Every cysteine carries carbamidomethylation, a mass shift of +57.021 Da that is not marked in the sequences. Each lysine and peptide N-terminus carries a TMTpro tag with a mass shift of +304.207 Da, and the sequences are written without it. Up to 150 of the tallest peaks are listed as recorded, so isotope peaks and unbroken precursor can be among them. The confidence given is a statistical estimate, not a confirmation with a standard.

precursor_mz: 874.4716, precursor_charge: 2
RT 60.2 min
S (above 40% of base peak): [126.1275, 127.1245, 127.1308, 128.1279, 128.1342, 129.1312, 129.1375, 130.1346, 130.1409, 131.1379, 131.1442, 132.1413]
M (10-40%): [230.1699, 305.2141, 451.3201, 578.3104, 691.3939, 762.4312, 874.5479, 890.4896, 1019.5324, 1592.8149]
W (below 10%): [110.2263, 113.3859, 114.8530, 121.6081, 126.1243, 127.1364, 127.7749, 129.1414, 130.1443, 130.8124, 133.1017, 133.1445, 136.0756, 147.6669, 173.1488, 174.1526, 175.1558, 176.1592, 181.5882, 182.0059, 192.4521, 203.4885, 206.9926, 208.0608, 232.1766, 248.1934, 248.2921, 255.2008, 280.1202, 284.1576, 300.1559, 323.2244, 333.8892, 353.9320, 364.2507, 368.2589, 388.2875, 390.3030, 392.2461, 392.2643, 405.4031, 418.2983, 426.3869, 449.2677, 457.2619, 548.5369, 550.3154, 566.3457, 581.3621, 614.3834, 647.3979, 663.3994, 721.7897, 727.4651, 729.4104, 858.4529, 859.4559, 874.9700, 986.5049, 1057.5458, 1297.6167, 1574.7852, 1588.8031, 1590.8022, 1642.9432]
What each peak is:
451.3201  y1
566.3457  y2
729.4104  y3
858.4529  y4
986.5049  y5
1057.5458  y6
392.2461  b1
449.2677  b2
578.3104  b3
691.3939  b4
762.4312  b5
890.4896  b6
1019.5324  b7
1297.6167  b9
364.2507  a1
550.3154  a3
663.3994  a4
300.1559  int. GEL
136.0756  imm(Y)
305.2141  whole tag
126.1243  reporter ion
126.1275  reporter ion
127.1245  reporter ion
127.1308  reporter ion
127.1364  reporter ion
128.1279  reporter ion
128.1342  reporter ion
129.1312  reporter ion
129.1375  reporter ion
129.1414  reporter ion
130.1346  reporter ion
130.1409  reporter ion
130.1443  reporter ion
131.1379  reporter ion
131.1442  reporter ion
132.1413  reporter ion
133.1445  reporter ion
859.4559  y4 M+1
Match: SGELAQEYDK
Posterior probability: 99%
Lower-ranked matches: none
PTMs: only the fixed ones | Molecular formula: C64[13C]14H124N14[15N]4O26 | Monoisotopic mass: 1746.9285 Da | Precursor error: +0.1 ppm | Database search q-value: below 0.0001 | Protein's organism: Mus musculus

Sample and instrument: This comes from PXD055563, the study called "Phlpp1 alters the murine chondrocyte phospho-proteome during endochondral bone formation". Source species: Mus musculus. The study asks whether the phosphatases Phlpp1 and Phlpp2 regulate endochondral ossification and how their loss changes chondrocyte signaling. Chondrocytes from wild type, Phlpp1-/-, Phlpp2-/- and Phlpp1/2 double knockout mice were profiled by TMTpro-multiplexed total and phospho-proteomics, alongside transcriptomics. Sample conditions: material: chondrocytes; extract: total protein (unenriched); fraction: 06. The enzyme used for digestion was trypsin. Instrument | Orbitrap Fusion Lumos.